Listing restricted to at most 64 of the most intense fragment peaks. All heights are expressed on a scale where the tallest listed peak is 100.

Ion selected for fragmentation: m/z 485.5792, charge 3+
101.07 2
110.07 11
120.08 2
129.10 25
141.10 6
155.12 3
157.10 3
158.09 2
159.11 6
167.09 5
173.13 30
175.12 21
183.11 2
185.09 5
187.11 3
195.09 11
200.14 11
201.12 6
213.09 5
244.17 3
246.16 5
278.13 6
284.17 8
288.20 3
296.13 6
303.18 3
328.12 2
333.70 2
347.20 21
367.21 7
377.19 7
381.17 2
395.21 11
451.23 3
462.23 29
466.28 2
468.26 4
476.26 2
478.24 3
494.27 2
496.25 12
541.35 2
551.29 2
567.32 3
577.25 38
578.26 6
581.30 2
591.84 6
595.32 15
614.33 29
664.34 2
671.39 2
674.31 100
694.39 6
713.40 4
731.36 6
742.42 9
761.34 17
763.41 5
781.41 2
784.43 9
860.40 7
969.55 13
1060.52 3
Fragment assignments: 110.07 immonium H | 129.10 int. VG-CO | 157.10 int. VG | 158.09 y1-NH3 | 159.11 int. VS-CO | 167.09 int. GH-CO | 173.13 a2 | 175.12 y1 | 183.11 b2-H2O | 185.09 int. SP | 187.11 int. VS | 195.09 int. GH | 201.12 b2 | 213.09 int. PD | 246.16 y2 | 278.13 int. GHT-H2O | 296.13 int. GHT | 328.12 int. PDD | 347.20 y3 | 367.21 a4 | 377.19 b4-H2O | 381.17 y7++ | 395.21 b4 | 462.23 y4 | 468.26 a5 | 478.24 b5-H2O | 496.25 b5 | 567.32 a6 | 577.25 y5 | 595.32 b6 | 674.31 y6 | 694.39 b7 | 761.34 y7 | 763.41 b8-H2O | 781.41 b8 | 860.40 y8 | 1060.52 y10
Candidate sequences: {"TVGHTVVSPDDTAR": "almost certain"}
Formula: C60H99N19O23
Monoisotopic mass: 1453.7161 Da
Share of listed intensity explained: 75%
Cleavages seen: 11 of 13
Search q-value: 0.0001
Neutral mass: 1453.716 Da
Residues whose order the peaks leave open: T1-V2, G3-H4

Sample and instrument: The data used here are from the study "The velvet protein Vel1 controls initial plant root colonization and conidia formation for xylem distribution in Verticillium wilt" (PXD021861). This one is from Verticillium dahliae JR2. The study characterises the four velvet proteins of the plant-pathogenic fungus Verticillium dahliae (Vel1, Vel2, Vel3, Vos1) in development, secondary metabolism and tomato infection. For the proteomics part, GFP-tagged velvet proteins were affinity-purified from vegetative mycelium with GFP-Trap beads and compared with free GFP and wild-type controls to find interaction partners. Mycelium grown 72 h in potato dextrose medium; lysate GFP-Trap pull-down, glycine elution, chloroform-methanol precipitation, RapiGest, trypsin digestion, StageTip cleanup; nanoLC on PepMap C18 50 cm column, Q Exactive HF, HCD, label-free quantification. The sample: strain: JR2; material: mycelium; medium: potato dextrose medium; time: 72 h growth; extract: GFP-Trap affinity pull-down. Peptides were generated by digestion with trypsin. The spectra were recorded on Q Exactive HF. The software merged each recognised isotope cluster into one peak at charge 1.